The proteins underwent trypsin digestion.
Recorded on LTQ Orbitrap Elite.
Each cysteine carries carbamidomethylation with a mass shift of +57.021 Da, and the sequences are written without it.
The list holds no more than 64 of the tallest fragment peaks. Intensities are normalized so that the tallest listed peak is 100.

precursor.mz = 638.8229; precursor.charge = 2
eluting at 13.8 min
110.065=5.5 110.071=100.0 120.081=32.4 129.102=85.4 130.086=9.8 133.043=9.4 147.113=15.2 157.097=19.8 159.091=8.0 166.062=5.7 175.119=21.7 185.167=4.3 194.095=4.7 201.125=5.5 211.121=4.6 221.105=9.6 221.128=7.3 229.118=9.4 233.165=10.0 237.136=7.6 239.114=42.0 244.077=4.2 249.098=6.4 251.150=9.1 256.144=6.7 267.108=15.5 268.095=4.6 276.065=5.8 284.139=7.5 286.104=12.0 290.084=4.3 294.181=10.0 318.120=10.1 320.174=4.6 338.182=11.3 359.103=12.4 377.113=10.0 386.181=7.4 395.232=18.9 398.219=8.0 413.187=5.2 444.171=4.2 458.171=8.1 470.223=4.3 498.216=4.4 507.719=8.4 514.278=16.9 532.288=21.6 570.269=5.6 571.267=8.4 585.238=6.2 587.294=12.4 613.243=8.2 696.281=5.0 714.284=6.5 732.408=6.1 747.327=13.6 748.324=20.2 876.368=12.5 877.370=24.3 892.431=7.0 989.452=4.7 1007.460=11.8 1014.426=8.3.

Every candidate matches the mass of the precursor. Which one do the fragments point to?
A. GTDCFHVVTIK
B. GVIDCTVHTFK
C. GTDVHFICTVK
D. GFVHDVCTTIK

Which one? B, GVIDCTVHTFK. For the b and y ions, the match counts are 1 for A, 8 for B, 1 for C and 1 for D.

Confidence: 99%
Ion assignments: 110.07 -> immonium H; 120.08 -> immonium F; 129.10 -> a2; 130.09 -> y1-NH3; 133.04 -> immonium C(cam); 147.11 -> y1; 157.10 -> b2; 201.13 -> int TV; 221.11 -> int HT-H2O; 229.12 -> int ID; 237.14 -> int VH; 239.11 -> int HT; 276.07 -> int DC; 294.18 -> y2; 320.17 -> int TVH-H2O; 338.18 -> int TVH; 359.10 -> int DCT-H2O; 377.11 -> int DCT; 386.18 -> int HTF; 395.23 -> y3; 498.22 -> int CTVH; 514.28 -> y4-H2O; 532.29 -> y4; 732.41 -> y6; 892.43 -> y7; 989.45 -> y8-H2O; 1007.46 -> y8
Another precursor seems to contribute: FLHECPWER (2+), giving 175.12 -> y1; 398.22 -> b3; 587.29 -> y4; 747.33 -> y5; 876.37 -> y6